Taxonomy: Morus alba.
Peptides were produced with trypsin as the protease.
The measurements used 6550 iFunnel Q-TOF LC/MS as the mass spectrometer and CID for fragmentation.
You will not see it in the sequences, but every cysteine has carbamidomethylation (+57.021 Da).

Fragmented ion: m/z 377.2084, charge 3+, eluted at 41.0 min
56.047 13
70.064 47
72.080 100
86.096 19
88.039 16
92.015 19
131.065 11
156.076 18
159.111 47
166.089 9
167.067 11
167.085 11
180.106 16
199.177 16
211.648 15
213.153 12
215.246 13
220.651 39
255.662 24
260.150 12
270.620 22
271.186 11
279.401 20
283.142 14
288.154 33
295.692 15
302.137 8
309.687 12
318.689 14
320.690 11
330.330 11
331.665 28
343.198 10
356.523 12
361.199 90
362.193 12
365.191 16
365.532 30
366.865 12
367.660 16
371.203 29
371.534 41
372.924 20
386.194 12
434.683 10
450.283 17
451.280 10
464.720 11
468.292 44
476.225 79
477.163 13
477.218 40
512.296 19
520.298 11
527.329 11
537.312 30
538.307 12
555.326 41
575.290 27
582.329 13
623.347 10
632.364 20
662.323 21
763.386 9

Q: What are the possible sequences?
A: RLPTSVDWR
Probability: 0.98

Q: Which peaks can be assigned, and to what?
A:
ion	m/z
y2	361.199
y3	476.225
y4	575.290
y4²⁺	288.154
y5	662.323
y5²⁺	331.665
y6	763.386
b4	468.292
b5	555.326
b4-H2O	450.283
b5-H2O	537.312
b5-NH3	538.307
b6-H2O²⁺	318.689
a5	527.329
parent-H2O³⁺	371.203
parent-NH3³⁺	371.534
internal SVD	302.137
imm P	70.064
imm V	72.080
imm L/I	86.096
imm D	88.039

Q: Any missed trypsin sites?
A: 1, after R1.